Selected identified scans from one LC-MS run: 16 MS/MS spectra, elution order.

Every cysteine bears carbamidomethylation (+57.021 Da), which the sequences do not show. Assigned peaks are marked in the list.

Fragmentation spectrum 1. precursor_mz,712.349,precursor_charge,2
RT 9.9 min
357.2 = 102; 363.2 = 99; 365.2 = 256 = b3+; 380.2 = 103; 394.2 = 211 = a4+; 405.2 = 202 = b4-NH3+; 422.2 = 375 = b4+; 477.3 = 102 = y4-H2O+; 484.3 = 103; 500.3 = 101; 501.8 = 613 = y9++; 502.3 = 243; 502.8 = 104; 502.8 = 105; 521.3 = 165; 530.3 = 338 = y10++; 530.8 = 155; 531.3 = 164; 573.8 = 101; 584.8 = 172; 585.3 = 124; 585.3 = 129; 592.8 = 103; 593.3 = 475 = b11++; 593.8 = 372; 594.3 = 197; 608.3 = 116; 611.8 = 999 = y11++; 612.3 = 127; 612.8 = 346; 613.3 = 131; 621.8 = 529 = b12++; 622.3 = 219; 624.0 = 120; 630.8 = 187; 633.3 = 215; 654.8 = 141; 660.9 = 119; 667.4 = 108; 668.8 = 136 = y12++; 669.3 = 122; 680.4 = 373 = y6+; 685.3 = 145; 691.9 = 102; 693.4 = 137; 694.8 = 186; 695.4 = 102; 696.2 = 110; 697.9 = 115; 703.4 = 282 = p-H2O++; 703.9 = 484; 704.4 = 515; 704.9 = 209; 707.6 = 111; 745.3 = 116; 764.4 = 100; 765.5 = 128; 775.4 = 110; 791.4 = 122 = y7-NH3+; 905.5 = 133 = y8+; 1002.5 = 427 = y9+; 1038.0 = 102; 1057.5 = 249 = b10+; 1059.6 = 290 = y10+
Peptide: SNYGPPQGKQKGY
ID confidence: almost certain
Bonds covered: 9 of 12 | Measured neutral mass: 1422.683 Da

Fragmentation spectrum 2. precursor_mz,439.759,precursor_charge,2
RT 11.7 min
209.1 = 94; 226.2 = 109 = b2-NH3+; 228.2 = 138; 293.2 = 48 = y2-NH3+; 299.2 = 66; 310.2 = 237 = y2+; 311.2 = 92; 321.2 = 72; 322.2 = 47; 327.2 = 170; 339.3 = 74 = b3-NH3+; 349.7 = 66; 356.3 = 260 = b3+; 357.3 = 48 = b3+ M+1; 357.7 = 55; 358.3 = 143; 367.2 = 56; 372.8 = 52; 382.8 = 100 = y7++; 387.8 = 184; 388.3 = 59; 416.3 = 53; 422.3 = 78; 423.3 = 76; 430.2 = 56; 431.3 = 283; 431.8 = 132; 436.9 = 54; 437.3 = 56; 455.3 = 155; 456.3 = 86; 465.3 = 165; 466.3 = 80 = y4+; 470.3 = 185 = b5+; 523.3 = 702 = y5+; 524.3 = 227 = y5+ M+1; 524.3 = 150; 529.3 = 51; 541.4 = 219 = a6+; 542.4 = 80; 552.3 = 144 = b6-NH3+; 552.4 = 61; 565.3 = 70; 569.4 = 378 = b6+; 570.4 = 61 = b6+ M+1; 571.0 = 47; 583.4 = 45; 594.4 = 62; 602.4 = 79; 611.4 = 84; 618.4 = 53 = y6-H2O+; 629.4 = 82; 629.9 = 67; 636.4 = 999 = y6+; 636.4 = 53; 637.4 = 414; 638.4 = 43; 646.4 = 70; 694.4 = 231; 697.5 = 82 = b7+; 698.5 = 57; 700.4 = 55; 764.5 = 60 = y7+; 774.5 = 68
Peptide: NKLGGVKY
ID confidence: almost certain
Bonds covered: 7 of 7 | Measured neutral mass: 877.503 Da

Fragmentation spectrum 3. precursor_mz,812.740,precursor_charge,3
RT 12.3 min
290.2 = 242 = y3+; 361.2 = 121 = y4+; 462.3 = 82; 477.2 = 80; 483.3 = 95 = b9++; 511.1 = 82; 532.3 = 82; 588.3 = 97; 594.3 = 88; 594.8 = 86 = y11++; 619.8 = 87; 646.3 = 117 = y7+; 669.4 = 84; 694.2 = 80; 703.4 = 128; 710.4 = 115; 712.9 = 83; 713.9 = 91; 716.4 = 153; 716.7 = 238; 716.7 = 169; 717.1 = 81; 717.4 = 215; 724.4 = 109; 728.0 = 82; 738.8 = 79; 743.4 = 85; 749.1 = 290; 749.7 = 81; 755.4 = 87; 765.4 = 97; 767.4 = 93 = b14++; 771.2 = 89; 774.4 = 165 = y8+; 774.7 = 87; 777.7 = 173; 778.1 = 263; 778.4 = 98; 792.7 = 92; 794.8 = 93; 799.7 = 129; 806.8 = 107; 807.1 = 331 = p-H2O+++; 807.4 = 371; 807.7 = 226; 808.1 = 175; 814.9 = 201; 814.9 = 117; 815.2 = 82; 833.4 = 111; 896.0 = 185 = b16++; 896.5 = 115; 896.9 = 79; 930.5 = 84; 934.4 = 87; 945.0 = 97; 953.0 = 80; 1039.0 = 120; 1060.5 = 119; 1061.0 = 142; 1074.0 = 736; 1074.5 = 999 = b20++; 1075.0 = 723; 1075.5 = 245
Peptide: DATHAERAIPVSREEKPTSAPSS
ID confidence: highly likely
Bonds covered: 7 of 22 | Measured neutral mass: 2435.198 Da

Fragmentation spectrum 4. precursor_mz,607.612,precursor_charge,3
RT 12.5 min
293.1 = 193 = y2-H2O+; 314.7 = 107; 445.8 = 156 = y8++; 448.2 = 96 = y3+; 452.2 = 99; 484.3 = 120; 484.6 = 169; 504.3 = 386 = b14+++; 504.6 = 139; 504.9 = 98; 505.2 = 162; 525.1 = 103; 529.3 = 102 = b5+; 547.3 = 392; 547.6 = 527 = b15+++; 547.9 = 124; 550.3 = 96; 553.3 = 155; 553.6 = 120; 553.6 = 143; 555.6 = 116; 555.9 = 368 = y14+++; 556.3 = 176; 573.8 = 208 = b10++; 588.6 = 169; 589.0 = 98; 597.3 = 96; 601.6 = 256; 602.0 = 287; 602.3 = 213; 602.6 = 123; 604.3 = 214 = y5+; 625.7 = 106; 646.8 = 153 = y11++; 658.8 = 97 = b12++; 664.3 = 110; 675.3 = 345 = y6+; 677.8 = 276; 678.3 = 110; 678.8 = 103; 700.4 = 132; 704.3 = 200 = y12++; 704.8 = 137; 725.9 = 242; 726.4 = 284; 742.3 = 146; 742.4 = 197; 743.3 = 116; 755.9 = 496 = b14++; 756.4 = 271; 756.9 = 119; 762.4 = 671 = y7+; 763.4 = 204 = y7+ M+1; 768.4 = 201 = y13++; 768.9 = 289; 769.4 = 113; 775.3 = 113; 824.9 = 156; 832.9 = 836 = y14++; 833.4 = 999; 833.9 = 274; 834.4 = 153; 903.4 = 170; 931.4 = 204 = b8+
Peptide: GVEQDRMDKSAVGHEY
ID confidence: almost certain
Bonds covered: 12 of 15 | Measured neutral mass: 1819.814 Da

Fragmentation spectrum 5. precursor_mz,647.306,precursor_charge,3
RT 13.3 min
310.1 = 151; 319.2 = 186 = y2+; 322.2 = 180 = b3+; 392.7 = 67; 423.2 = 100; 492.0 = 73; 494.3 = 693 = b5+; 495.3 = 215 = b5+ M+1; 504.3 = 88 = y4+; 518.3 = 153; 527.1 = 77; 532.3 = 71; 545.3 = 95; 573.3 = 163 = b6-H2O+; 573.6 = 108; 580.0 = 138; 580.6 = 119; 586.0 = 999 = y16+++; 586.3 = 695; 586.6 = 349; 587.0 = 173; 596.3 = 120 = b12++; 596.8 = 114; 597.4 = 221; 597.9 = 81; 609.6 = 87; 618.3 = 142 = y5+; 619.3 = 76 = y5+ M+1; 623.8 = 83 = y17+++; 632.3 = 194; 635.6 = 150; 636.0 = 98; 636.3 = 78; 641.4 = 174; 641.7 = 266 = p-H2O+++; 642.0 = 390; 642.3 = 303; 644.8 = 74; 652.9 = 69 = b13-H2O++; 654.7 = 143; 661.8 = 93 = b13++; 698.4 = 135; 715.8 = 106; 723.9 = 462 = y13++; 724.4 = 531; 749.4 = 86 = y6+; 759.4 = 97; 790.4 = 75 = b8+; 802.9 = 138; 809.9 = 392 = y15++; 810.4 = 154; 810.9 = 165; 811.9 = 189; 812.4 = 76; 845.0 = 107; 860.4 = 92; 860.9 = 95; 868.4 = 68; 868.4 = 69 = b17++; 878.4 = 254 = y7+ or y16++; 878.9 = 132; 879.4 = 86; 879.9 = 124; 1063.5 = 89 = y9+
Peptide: AIHGDPKASGQEMNGKNW
ID confidence: almost certain
Bonds covered: 11 of 17 | Measured neutral mass: 1938.896 Da

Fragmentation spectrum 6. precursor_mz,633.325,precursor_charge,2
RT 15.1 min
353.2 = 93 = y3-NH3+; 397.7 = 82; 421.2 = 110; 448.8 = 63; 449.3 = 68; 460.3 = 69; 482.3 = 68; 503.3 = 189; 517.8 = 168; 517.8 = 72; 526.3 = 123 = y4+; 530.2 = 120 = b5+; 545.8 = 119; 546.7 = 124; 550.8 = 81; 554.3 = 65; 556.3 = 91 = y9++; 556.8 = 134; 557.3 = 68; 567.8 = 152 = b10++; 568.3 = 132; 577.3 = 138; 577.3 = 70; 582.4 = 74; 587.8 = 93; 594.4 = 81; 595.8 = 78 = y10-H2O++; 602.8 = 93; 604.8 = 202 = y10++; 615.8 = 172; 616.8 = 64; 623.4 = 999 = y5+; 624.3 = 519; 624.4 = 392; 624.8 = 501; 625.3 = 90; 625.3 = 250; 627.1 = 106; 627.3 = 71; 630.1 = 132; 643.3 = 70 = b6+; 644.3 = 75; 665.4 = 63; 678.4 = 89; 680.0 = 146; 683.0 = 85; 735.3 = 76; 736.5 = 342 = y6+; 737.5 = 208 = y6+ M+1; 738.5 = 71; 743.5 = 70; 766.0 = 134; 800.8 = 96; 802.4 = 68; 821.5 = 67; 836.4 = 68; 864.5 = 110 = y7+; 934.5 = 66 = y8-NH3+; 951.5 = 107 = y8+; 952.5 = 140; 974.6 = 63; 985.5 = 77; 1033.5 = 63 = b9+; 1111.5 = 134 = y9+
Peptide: GPCSQLPRHTL
ID confidence: almost certain
Bonds covered: 9 of 10 | Measured neutral mass: 1264.635 Da

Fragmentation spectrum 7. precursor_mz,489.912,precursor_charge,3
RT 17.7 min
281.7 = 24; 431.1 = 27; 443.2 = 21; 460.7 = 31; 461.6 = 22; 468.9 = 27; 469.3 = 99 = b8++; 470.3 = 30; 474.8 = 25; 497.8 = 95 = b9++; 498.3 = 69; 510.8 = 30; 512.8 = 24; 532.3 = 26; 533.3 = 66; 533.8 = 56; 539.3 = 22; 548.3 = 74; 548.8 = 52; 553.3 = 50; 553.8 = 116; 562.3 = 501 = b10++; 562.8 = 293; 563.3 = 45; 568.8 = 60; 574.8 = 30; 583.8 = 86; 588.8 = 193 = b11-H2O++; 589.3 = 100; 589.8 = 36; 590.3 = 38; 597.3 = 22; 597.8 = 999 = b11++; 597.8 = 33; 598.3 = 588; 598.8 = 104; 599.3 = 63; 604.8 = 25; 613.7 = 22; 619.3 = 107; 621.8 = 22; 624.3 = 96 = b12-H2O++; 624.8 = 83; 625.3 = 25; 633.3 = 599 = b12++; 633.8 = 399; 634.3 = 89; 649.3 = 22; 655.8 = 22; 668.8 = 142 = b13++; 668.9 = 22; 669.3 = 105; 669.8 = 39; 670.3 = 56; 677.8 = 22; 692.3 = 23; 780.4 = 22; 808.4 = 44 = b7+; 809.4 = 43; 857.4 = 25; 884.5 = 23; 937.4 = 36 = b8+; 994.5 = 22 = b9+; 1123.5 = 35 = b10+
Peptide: EAHNRSLEGEAAAL
ID confidence: almost certain
Bonds covered: 7 of 13 | Measured neutral mass: 1466.714 Da

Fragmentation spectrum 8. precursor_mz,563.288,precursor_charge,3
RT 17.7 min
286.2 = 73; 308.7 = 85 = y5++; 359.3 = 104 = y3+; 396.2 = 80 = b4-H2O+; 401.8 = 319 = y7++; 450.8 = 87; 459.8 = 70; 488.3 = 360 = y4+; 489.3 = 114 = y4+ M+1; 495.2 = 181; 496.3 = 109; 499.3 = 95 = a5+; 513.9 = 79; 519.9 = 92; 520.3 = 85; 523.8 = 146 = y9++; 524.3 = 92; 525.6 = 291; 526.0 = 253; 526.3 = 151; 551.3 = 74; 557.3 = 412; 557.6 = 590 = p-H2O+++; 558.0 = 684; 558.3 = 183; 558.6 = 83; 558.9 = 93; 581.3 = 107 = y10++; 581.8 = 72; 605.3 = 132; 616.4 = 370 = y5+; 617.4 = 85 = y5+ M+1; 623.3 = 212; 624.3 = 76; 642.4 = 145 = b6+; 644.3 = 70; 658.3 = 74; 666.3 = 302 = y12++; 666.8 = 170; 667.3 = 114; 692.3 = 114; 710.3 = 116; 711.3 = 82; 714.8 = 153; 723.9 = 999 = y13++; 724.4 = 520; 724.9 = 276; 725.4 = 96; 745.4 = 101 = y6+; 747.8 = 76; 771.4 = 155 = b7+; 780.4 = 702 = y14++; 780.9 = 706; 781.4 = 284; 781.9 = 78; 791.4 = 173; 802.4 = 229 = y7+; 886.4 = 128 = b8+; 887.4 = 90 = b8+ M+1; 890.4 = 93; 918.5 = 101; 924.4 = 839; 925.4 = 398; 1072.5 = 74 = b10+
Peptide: KLDGLDEDGEKEARL
ID confidence: almost certain
Bonds covered: 11 of 14 | Measured neutral mass: 1686.842 Da

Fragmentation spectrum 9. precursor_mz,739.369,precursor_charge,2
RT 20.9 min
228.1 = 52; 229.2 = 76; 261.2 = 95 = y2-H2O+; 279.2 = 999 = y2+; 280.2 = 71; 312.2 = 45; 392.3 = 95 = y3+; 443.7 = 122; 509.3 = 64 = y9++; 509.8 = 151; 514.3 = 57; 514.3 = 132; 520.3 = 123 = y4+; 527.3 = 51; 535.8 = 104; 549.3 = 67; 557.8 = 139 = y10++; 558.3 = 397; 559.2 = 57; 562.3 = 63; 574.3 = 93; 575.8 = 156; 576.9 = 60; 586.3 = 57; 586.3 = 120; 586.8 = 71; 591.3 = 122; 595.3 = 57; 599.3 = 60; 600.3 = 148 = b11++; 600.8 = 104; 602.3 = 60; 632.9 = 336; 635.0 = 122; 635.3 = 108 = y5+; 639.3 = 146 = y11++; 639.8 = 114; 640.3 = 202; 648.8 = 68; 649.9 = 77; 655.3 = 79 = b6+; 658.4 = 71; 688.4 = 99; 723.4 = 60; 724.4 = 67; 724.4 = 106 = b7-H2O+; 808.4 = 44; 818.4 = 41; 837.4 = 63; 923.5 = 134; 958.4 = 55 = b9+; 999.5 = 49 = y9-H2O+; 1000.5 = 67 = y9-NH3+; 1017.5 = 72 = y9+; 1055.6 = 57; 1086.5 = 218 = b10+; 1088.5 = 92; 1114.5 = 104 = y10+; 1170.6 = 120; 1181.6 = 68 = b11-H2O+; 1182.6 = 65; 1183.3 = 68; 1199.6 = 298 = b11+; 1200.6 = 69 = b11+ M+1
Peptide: SIYPHGSTDKLPY
ID confidence: almost certain
Bonds covered: 8 of 12 | Measured neutral mass: 1476.723 Da

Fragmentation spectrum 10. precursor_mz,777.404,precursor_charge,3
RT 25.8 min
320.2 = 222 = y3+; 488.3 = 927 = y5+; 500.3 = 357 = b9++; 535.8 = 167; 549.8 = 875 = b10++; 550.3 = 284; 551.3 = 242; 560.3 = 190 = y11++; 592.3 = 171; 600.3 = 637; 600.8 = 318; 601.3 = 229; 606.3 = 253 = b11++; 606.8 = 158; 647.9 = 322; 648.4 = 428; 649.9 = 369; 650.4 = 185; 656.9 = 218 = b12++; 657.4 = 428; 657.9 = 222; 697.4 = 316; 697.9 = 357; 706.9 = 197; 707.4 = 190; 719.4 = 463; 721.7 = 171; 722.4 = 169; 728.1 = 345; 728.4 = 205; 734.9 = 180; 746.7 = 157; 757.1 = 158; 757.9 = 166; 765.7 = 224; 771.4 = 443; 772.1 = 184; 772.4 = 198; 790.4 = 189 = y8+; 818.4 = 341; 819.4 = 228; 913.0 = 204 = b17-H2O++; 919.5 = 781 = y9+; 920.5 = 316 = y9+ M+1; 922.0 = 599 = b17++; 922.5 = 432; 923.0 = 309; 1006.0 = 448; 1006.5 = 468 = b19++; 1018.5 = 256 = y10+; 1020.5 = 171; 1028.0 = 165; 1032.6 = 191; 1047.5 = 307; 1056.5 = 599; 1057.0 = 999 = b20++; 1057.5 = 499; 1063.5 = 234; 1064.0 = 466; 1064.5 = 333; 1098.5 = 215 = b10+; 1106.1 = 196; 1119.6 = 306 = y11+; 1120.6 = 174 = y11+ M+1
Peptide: LGTREPDTEVITVEKSSPATSL
ID confidence: highly likely
Bonds covered: 9 of 21 | Measured neutral mass: 2329.190 Da

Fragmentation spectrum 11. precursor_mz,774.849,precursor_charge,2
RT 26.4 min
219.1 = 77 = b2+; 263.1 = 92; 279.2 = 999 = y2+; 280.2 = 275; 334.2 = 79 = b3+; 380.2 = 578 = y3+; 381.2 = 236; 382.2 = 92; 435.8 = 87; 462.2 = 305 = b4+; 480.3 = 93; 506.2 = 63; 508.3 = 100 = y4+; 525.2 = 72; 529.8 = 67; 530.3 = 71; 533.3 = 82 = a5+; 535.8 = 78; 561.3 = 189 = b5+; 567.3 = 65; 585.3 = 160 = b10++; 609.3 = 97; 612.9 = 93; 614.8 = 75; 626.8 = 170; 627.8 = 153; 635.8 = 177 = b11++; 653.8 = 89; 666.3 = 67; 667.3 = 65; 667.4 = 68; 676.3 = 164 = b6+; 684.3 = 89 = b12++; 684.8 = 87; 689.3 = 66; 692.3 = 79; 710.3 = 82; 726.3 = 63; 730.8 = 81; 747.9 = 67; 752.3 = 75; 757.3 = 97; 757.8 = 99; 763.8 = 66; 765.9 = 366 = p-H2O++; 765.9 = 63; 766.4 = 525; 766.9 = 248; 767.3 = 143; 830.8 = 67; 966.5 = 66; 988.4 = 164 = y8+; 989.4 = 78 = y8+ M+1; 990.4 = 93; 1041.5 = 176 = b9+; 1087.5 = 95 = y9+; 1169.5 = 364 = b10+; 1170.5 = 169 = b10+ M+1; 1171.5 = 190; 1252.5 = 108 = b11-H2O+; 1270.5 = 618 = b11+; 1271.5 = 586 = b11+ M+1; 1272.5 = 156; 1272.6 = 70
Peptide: AFDQVDDHLQTPY
ID confidence: almost certain
Bonds covered: 9 of 12 | Measured neutral mass: 1547.683 Da

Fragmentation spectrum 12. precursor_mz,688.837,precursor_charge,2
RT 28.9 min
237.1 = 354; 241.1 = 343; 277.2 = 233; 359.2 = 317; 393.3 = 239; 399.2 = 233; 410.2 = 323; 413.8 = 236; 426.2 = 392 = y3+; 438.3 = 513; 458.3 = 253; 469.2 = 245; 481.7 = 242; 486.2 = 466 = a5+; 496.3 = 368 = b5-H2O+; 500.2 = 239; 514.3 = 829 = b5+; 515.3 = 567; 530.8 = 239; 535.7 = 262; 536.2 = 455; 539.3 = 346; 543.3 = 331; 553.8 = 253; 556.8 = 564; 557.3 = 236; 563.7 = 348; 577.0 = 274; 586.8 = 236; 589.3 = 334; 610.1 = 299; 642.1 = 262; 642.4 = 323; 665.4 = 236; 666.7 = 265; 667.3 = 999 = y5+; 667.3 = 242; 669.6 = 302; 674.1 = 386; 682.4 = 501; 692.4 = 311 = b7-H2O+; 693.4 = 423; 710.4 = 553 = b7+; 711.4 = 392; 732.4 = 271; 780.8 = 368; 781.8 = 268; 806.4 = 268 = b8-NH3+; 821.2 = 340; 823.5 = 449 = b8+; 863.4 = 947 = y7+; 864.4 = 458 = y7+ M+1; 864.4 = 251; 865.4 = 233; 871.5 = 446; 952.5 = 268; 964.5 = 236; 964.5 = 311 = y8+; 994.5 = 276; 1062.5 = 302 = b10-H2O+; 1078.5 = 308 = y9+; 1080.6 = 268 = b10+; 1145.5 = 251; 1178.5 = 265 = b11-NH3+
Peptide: ANINTPVLQEDY
ID confidence: almost certain
Bonds covered: 7 of 11 | Measured neutral mass: 1375.659 Da

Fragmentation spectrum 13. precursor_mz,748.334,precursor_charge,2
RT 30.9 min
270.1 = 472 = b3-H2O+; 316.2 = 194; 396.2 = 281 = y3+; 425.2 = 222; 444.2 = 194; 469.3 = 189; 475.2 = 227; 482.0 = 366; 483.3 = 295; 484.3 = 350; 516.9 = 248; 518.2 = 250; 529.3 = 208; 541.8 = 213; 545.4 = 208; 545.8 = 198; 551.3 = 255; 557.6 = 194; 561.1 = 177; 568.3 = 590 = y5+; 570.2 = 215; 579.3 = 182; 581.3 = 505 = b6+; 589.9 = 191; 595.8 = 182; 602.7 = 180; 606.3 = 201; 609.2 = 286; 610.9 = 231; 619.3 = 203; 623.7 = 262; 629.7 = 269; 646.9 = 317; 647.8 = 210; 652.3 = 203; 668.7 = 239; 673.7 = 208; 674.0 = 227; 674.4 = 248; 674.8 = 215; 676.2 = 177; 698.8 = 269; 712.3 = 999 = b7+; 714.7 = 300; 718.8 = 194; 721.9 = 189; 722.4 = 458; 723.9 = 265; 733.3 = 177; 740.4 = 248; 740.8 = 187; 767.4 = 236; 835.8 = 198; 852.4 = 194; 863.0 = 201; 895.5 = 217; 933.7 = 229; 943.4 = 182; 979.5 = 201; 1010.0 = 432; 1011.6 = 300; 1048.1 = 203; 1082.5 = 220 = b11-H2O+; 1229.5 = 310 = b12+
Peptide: ASEPPVMSETAETF
ID confidence: highly likely
Bonds covered: 5 of 13 | Measured neutral mass: 1494.653 Da

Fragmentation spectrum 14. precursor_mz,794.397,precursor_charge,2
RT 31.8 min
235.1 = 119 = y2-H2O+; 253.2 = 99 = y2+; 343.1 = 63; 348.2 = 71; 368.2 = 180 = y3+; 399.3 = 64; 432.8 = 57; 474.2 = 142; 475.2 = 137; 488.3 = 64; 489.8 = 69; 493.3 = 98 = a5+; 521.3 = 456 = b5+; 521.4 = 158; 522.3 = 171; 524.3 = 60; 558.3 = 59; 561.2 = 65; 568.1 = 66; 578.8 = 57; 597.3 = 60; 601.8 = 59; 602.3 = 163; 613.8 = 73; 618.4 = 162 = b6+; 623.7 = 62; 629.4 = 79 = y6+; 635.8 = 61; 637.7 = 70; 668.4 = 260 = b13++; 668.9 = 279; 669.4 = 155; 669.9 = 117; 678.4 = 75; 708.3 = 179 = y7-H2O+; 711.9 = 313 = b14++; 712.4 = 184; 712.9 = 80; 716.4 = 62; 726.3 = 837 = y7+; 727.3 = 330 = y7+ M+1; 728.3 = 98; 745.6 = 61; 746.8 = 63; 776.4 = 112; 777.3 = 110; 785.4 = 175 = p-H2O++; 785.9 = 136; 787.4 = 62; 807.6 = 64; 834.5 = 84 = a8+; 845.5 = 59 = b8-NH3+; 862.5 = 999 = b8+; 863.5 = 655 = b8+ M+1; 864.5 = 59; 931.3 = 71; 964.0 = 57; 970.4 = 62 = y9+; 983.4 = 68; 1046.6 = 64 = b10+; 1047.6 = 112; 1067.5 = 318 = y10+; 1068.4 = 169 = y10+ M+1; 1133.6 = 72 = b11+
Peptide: RPGPLPPFPSSSDSF
ID confidence: highly likely
Bonds covered: 9 of 14 | Measured neutral mass: 1586.779 Da

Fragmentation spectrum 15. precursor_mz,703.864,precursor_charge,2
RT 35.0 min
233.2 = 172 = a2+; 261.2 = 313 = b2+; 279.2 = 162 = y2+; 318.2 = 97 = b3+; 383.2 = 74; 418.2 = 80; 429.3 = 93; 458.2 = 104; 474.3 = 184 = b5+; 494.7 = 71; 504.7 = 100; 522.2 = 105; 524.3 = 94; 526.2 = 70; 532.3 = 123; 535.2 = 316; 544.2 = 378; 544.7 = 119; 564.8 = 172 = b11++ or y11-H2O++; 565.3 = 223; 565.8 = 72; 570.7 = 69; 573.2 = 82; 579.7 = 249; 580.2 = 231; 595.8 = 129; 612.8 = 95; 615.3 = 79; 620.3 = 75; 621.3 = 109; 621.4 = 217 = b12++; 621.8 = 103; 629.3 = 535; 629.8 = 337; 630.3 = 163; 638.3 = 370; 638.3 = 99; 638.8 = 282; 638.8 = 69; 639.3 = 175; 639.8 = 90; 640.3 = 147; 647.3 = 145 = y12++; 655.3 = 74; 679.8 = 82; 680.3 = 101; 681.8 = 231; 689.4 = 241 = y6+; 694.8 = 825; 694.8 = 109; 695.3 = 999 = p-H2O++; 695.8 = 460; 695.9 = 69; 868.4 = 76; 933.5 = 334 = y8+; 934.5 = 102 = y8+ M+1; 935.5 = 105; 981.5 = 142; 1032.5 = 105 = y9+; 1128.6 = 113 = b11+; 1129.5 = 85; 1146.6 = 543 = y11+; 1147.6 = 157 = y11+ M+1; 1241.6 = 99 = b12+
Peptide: LFGGVDEKGPQLF
ID confidence: highly likely
Bonds covered: 8 of 12 | Measured neutral mass: 1405.713 Da

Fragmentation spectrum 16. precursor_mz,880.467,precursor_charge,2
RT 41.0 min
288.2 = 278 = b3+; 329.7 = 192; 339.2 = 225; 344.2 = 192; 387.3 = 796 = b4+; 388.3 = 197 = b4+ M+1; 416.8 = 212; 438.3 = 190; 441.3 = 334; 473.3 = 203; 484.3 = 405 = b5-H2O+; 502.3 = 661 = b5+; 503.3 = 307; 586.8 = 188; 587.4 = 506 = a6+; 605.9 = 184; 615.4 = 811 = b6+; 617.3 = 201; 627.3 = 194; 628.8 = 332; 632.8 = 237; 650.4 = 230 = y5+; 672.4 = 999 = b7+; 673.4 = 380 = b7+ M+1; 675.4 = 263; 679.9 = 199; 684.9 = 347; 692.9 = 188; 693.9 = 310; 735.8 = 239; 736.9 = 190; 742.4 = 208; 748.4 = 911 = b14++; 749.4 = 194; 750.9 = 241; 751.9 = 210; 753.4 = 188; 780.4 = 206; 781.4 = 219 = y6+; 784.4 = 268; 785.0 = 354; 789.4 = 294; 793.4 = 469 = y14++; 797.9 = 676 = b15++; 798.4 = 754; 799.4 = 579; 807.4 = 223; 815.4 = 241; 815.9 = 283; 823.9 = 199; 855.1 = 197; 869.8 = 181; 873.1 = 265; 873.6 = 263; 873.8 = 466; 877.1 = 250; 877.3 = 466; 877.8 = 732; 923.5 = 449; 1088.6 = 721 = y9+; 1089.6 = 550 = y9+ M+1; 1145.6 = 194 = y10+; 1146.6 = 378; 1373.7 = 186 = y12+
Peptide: SSLVDLGPPLMEKQVF
ID confidence: almost certain
Bonds covered: 10 of 15 | Measured neutral mass: 1758.919 Da

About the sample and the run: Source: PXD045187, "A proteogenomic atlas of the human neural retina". The biological source of the sample is Homo sapiens. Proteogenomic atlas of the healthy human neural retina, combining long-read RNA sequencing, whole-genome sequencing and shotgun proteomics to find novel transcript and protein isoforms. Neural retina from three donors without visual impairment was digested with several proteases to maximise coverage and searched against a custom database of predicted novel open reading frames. Sample conditions: material: neural retina; clinical group: healthy (no visual impairment). The digesting enzyme was chymotrypsin. Mass spectrometer: timsTOF Pro 2. The fragment scans are low resolution (about ±0.5 m/z).